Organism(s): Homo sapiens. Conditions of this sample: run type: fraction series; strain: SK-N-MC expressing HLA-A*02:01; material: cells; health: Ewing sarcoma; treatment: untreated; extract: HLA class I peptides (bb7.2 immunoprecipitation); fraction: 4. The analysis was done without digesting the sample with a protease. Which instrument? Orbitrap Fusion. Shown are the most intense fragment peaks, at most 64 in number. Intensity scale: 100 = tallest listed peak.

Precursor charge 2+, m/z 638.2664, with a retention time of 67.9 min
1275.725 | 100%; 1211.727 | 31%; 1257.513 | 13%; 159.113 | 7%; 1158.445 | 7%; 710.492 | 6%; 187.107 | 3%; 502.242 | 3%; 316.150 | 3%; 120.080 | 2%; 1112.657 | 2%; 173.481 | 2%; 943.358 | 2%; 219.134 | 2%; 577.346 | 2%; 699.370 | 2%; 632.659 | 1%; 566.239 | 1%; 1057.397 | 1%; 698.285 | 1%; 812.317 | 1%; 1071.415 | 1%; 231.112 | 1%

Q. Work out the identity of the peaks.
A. 219.134 y2 +TV; 698.285 y6; 187.107 b2 +SV; 316.150 b3 +E; 812.317 b7; 943.358 b8 +M; 1057.397 b9 +N; 1158.445 b10 +T; 1071.415 y9-H2O; 159.113 a2; 120.080 Imm-F

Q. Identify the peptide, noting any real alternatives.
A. SVEFDSM[Oxidation]MNTV
Assignment confidence: 90%
Other contenders: SVEFDSMM[Oxidation]NTV - 10%
Positional isomers that this scan does not fully resolve.

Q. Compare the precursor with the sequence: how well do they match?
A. Taking 638.2652 as the calculated m/z, the error equals +1.8 ppm.

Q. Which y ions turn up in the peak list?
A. y2 and y6.

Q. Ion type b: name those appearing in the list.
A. b2, b3, b7, b8, b9 and b10.

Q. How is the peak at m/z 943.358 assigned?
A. m/z 943.358 is assigned as b8, that is, the first 8 residues (SVEFDSMM), charge 1+.